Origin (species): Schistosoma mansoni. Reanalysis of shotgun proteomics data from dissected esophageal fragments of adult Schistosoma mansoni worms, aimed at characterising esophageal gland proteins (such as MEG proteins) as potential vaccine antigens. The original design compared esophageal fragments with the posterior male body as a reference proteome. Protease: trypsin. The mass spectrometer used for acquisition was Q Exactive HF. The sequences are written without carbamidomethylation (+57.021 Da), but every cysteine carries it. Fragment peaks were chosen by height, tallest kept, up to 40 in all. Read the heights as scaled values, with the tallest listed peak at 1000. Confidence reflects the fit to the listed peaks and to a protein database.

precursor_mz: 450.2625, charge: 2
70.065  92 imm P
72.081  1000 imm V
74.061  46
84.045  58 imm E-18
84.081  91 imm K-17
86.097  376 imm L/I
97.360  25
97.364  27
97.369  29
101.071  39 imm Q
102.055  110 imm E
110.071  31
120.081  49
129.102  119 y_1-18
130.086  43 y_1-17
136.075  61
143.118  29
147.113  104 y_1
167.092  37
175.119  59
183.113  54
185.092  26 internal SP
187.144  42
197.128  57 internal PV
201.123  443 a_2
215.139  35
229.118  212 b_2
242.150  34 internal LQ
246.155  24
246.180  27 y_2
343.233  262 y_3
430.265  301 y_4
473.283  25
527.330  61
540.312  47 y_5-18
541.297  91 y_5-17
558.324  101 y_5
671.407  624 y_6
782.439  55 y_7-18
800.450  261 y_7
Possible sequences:
1. VELQSPVK 99%
Elemental formula: C40H70N10O13
Calculated mass: 898.5124 Da
Error: -2.1 ppm
Matched intensity: 88%
Backbone bonds with an ion: 7 of 7
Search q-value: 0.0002
Order not fixed by the main ion series: none